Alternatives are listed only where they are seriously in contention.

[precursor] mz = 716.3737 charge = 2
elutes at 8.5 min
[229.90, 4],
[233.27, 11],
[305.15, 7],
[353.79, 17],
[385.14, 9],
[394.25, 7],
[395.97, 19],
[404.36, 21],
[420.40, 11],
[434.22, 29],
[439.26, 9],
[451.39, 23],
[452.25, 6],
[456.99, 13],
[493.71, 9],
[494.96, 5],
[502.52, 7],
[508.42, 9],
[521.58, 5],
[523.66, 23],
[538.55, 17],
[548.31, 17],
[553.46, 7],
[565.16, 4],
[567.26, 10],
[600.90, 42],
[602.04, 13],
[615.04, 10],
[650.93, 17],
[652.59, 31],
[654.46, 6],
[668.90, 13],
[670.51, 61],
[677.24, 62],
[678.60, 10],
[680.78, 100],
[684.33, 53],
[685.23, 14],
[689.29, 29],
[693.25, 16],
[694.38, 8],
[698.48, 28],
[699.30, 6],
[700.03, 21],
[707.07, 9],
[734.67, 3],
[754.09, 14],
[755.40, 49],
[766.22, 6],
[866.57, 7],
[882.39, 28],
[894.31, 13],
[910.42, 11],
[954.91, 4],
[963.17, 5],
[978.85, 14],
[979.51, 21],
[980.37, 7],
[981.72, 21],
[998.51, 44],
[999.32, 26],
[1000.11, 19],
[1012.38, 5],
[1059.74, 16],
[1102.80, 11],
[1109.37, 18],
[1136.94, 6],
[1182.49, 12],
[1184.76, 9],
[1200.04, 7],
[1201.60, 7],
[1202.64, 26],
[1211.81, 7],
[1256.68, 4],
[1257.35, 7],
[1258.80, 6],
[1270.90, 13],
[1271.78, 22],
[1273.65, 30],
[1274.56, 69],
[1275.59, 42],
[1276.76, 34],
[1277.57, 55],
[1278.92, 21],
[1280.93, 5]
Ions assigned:
434.22 b1
451.39 y1
452.25 y1 13C
538.55 y2
548.31 b3
677.24 b4
698.48 y3
699.30 y3 13C
755.40 y4
894.31 b6
998.51 y7
999.32 y7 13C
Top hit: (tmtpro)-EGGEGC(cam)SK(tmtpro)
Conf.: very strong, 99%
Calculated monoisotopic mass: 1430.7321 Da | Protein: 17S U2 SnRNP complex component HTATSF1 (Htatsf1, Q8BGC0) | Residues: 463-470 | Protein's organism: Mus musculus | Observed mass: 1430.733 Da

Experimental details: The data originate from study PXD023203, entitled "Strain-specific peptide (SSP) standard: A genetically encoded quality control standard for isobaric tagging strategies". organism=Mus musculus. Conditions of this sample: material: liver; mixed channels: liver from 8 mouse strains (129S1/SvImJ, A/J, C57BL/6J, CAST/EiJ, NOD/ShiLtJ, NZO/HlLtJ, PWK/PhJ, WSB/EiJ). The digesting enzyme was trypsin. The peptide ions were fragmented by CID; the mass spectrometer was Orbitrap Eclipse. Fragment m/z values are accurate only to about 0.5.